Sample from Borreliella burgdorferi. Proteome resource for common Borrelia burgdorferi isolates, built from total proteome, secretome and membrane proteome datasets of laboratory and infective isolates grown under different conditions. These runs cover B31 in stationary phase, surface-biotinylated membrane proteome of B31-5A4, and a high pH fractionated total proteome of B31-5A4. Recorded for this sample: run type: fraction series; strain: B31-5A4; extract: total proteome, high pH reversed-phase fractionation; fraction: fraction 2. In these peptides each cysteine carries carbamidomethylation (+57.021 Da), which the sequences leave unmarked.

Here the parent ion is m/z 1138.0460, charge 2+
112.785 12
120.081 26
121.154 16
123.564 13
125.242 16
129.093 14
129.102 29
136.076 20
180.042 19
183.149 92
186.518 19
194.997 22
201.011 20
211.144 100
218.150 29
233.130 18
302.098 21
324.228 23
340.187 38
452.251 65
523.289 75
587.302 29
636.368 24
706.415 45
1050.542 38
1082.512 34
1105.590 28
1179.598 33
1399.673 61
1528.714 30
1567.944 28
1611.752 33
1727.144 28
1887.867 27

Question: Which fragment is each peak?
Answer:
m/z 120.081: imm. F
m/z 129.102: y1-H2O
m/z 136.076: imm. Y
m/z 183.149: a2
m/z 211.144: b2
m/z 218.150: y2
m/z 302.098: internal-ADD
m/z 324.228: b3
m/z 452.251: y4
m/z 523.289: y5
m/z 636.368: y6
m/z 1050.542: y10
m/z 1179.598: y11
m/z 1399.673: y13
m/z 1528.714: y14
m/z 1611.752: y15-CH4SO
m/z 1887.867: y17-CH4SO

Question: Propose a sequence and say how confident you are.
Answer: {"IPIFEM[Oxidation]EGYEADDLLASFAK": "99%"}

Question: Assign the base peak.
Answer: Assignment for m/z 211.144: b2, i.e. the first 2 residues (IP), charge 1+.

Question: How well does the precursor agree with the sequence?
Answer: That is an error of +0.4 ppm, since the calculated m/z is 1138.0456.

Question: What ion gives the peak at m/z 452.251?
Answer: The peak at m/z 452.251 is the ion y4, which here means the last 4 residues (SFAK), charge 1+.